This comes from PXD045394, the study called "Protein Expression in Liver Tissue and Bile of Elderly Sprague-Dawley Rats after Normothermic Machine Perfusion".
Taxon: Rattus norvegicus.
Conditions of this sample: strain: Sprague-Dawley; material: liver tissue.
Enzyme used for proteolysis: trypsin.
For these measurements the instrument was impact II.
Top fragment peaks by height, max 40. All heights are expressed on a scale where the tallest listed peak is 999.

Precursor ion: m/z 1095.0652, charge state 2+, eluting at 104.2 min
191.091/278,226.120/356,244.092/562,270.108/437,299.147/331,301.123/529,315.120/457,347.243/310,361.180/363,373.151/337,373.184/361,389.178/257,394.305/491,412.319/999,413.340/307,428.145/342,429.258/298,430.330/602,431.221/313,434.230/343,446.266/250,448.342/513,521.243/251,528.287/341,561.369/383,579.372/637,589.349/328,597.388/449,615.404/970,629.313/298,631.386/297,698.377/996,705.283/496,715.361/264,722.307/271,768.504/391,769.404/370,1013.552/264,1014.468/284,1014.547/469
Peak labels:
- 698.377: y6+
- 1013.552: y9+
- 722.307: b6+
- 705.283: b6-NH3+
Peptide: ALYENMLVELPFAGFFLSK, 60%